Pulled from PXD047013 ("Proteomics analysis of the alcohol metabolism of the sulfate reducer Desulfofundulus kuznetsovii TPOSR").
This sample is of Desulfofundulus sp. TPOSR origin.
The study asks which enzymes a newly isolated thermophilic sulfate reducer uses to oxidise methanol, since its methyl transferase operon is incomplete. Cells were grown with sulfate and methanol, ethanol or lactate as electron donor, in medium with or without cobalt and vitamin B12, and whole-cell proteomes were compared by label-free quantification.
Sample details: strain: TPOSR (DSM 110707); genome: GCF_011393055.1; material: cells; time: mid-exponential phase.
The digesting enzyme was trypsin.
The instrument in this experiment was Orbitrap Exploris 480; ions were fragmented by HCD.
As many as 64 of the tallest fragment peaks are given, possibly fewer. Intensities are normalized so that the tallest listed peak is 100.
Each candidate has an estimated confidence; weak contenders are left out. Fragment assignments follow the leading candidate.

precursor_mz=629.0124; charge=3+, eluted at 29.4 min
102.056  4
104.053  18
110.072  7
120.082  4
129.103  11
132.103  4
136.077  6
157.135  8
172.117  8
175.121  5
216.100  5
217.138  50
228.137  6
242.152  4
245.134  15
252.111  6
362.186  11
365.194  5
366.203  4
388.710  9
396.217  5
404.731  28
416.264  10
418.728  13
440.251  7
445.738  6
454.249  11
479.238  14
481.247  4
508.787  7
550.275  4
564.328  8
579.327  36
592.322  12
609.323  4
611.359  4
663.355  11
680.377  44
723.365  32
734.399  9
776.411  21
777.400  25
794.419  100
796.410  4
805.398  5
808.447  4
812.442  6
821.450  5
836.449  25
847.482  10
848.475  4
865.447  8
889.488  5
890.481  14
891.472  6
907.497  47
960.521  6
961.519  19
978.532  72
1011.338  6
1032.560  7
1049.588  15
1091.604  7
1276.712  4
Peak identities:
132.103	y1 +L
416.264	y3 +RQ
579.327	y4 +Y
680.377	y5 +T
794.419	y6 +N
1049.588	y9 +AAL
1276.712	y11 +NI
245.134	b2 +MI
609.323	b5 +INH
723.365	b6 +N
362.186	b6^2
836.449	b7 +I
418.728	b7^2
907.497	b8 +A
454.249	b8^2
978.532	b9 +A
1091.604	b10 +L
242.152	y2-18
663.355	y5-17
776.411	y6-18
777.400	y6-17
388.710	y6-18^2
890.481	y7-17
961.519	y8-17
1032.560	y9-17
812.442	y14-17^2
889.488	b8-18
445.738	b8-17^2
960.521	b9-18
481.247	b9-17^2
217.138	a2
216.100	NT internal
228.137	IN internal
252.111	NH internal
365.194	INH internal
479.238	INHN internal
104.053	immonium M
110.072	immonium H
136.077	immonium Y
Peptide call: MIINHNIAALNTYRQL (very strong)
Elemental formula: C83H137N25O23S | Precursor mass error: +6.0 ppm | Explained intensity: 80% | Bonds covered: 11 of 15 | Protein match: Flagellin (SAMN02745219_02768, A0A1M6K292) | Observed mass: 1884.015 Da | Residues whose order the peaks leave open: M1-I2, I3-H5, R14-Q15